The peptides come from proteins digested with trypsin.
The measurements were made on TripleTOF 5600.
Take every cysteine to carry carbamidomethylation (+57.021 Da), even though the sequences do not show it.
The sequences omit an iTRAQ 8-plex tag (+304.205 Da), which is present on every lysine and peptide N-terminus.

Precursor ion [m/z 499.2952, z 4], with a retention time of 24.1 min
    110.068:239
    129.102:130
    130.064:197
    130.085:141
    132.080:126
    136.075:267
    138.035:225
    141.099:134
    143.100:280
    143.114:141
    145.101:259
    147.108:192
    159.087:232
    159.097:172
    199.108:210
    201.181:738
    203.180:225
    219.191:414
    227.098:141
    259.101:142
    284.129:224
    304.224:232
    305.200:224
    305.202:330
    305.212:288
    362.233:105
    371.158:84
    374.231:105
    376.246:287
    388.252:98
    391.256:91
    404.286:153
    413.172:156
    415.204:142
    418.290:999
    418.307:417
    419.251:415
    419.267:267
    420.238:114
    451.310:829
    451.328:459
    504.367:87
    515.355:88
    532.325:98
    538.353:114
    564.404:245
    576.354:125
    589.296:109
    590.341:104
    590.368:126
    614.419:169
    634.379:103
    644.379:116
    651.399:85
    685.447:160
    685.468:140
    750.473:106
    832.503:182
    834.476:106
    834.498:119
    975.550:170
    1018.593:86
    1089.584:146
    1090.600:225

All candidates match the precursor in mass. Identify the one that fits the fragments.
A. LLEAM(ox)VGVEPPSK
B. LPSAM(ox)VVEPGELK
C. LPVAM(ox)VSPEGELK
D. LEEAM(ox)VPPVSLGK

Option C, LPVAM(ox)VSPEGELK. Number of matched b and y ions: 3 for A, 6 for B, 9 for C and 2 for D.

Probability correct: 99%
Marked peaks: y1 = 451.310; y2 = 564.404; y4 = 750.473; b1 = 418.290; b2 = 515.355; b3 = 614.419; b4 = 685.447; b5 = 832.503; b7 = 1018.593; int. SPEG = 371.158; int. PVAM(ox) = 415.204; whole tag = 305.212